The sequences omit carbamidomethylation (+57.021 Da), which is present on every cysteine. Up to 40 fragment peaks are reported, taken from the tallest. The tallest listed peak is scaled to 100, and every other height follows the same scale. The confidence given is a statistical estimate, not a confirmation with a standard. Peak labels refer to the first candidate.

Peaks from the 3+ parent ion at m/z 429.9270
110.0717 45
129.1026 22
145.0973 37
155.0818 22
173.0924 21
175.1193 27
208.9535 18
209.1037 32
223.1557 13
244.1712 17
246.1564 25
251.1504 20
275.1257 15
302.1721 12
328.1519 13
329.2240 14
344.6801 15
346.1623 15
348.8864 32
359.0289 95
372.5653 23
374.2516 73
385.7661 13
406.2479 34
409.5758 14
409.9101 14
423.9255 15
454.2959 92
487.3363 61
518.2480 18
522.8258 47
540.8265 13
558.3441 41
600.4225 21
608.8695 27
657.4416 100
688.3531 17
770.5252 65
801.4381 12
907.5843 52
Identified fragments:
175.1193 y1
246.1564 y2
374.2516 y3
487.3363 y4
244.1712 y4++
600.4225 y5
657.4416 y6
329.2240 y6++
770.5252 y7
385.7661 y7++
907.5843 y8
454.2959 y8++
522.8258 y9++
348.8864 y9+++
558.3441 y10++
372.5653 y10+++
608.8695 y11++
406.2479 y11+++
173.0924 b2
518.2480 b5
688.3531 b7
344.6801 b7++
801.4381 b8
155.0818 b2-H2O
145.0973 a2
423.9255 p-H2O+++
209.1037 internal AH
223.1557 internal HL-CO
251.1504 internal HL
275.1257 internal HH
346.1623 internal AHH
110.0717 Imm-H
Suggested sequence: ATAHHLGLLKAR (0.99)
Mods: none
Formula: C57H98N20O14
Theoretical neutral mass: 1286.7571 Da
Cleavages seen: 11 of 11
Neutral mass: 1286.759 Da
Stretches of unproven order: none

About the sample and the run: organism=Homo sapiens. Cleavage enzyme: trypsin. Fragmentation = HCD.